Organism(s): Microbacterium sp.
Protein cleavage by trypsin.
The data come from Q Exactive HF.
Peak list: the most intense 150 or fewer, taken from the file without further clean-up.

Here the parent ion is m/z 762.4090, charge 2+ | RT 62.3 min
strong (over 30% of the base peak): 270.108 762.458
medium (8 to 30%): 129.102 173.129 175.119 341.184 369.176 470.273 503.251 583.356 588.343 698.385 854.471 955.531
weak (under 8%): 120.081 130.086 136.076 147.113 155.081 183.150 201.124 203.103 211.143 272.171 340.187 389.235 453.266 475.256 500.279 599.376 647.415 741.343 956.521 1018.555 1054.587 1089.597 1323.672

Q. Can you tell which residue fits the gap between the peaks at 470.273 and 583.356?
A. The gap is 113.083, which matches leucine or isoleucine (L/I), residue mass 113.084.

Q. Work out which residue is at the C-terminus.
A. Arginine (R)

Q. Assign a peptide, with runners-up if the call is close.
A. SLPGDVTGVDLPPTR (very high)

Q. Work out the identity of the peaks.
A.
  175.119 y1
  470.273 y4
  583.356 y5
  698.385 y6
  854.471 y8
  955.531 y9
  1054.587 y10
  1323.672 y13
  201.124 b2
  173.129 a2
  155.081 int PG
  183.150 int LP-CO
  211.143 int LP
  270.108 int PGD
  369.176 int PGDV